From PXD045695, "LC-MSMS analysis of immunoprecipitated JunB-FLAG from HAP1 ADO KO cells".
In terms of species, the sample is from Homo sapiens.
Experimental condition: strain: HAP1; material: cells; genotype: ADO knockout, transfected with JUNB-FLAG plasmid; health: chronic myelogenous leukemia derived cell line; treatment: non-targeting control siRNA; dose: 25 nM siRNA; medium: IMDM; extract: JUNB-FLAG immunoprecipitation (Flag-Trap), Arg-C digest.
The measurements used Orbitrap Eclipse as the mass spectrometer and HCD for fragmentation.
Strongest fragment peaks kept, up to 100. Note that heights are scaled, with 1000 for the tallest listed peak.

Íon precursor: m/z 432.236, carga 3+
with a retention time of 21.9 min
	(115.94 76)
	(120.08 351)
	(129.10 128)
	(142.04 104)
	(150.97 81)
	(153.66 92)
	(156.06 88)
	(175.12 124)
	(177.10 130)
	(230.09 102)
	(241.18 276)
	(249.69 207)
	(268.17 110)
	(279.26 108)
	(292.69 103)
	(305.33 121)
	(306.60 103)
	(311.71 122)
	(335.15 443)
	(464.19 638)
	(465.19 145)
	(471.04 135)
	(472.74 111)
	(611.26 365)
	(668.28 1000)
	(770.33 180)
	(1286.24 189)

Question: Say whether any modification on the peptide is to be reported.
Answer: Yes, modified as follows: carbamidomethylation on C10.

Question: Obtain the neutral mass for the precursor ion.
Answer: Applying (m/z − 1.00728) × 3 yields 1293.686 Da.

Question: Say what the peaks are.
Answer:
175.12: y1
335.15: y2
464.19: y3
611.26: y4
668.28: y5
129.10: b2^2
120.08: Imm-F

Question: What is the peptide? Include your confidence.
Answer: KKVGLTGFEC[Carbamidomethyl]R
Chance of being right: 99%